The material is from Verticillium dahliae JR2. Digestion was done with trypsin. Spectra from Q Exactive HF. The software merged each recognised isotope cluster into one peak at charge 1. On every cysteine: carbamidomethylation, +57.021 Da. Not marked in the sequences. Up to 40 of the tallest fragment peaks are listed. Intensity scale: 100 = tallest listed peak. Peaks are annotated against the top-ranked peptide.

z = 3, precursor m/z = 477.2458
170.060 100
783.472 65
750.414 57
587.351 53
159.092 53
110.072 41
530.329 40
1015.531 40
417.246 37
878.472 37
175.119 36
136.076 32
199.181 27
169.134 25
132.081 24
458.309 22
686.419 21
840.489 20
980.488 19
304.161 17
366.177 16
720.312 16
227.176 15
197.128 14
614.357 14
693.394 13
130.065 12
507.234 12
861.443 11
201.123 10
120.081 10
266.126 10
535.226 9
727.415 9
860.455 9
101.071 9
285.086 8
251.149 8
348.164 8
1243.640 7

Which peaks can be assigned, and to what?
175.119 y1, 304.161 y2, 417.246 y3, 530.329 y4, 693.394 y5, 750.414 y6, 878.472 y7, 1015.531 y8, 1243.640 y10, 860.455 y7-H2O, 861.443 y7-NH3, 720.312 b6-NH3, 199.181 internal LL-CO, 227.176 internal LL, 251.149 internal IH, 266.126 internal HQ, 366.177 internal DIH, 101.071 imm(Q), 110.072 imm(H), 136.076 imm(Y), 159.092 imm(W)

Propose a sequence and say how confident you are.
WDIHQGYLLER, probability 0.99

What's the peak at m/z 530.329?
mz=530.329; ion=y4; description=the last 4 residues (LLER), charge 1+